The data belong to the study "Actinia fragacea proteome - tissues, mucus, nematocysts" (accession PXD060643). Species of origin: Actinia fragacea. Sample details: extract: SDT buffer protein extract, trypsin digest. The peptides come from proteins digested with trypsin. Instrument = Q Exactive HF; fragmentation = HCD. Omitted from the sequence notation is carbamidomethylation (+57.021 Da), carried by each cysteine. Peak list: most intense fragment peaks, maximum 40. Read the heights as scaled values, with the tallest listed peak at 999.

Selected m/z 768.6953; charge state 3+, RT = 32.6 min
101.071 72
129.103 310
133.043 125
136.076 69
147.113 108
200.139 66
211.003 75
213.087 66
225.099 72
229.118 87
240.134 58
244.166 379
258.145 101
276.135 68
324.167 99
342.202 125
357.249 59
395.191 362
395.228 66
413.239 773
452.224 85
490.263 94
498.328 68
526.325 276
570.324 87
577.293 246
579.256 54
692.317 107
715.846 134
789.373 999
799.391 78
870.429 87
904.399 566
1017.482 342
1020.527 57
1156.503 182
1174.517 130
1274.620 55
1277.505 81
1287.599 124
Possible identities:
- AKQEINDACGSLLDPDSSQQK [90%]
Modifications: only the fixed ones
Calculated mass: 2303.0700 Da
Mass error: -2.6 ppm
Matched intensity: 65%
Backbone bonds with an ion: 13 of 20
Protein: Talin-2-like (LOC116304195, A0A6P8IU60)
Measured neutral mass: 2303.064 Da
Residues whose order the peaks leave open: A1-K2, Q3-I5, N6-D7, G10-S11, S18-Q20
Explained peaks: y7 789.37, y8 904.40, y7^2 395.19, y9 1017.48, y1-18 129.10, y5 577.29, b11-18 1156.50, b11 1174.52, internal LLD 342.20, immonium C(cam) 133.04, b12 1287.60, y1 147.11, y6 692.32, y2-17 258.15, y4 490.26, b5 570.32, internal LD 229.12, b8 870.43, b7 799.39, immonium Q 101.07, internal DP 213.09, b2 200.14, y12 1274.62